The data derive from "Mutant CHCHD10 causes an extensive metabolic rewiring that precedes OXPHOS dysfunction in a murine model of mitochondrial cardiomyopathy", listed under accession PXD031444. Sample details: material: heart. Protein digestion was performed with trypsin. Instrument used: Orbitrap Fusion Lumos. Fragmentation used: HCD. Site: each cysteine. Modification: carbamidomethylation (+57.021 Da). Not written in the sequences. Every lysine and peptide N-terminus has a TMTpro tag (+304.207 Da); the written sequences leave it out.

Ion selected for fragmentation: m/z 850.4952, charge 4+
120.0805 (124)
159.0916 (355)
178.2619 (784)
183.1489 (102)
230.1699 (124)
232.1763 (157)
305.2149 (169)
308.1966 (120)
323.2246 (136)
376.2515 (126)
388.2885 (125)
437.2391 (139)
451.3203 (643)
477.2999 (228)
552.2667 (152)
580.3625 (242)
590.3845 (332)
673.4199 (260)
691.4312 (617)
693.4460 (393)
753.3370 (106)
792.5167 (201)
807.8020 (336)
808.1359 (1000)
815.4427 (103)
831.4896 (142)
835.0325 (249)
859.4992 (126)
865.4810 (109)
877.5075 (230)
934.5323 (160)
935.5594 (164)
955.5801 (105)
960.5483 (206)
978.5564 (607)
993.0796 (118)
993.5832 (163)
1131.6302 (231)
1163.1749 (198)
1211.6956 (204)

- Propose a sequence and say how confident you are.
  1. ATLTWTPPLEDGGSPIKAYVLEK (confident)

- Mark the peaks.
  451.3203 [y1 +K] | 580.3625 [y2 +E] | 693.4460 [y3 +L] | 792.5167 [y4 +V] | 955.5801 [y5 +Y] | 835.0325 [y9++] | 935.5594 [y12++ +GGS] | 993.0796 [y13++ +D] | 807.8020 [y17+++] | 376.2515 [b1 +A] | 477.2999 [b2 +T] | 590.3845 [b3 +L] | 691.4312 [b4 +T] | 877.5075 [b5 +W] | 978.5564 [b6 +T] | 673.4199 [b4-H2O] | 859.4992 [b5-H2O] | 960.5483 [b6-H2O] | 308.1966 [PPL internal] | 437.2391 [PPLE internal] | 552.2667 [PPLED internal] | 159.0916 [imm. W] | 305.2149 [intact tag] | 993.5832 [y13++ 13C]

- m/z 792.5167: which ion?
  m/z 792.5167 is identified as y4, representing the last 4 residues (VLEK), charge 1+.

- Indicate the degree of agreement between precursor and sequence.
  Referenced to the computed m/z of 850.4902, the error is +5.8 ppm.

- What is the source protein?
  Titin (Ttn, A2ASS6), residues 22278 to 22300.

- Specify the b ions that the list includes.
  b1, b2, b3, b4, b5 and b6.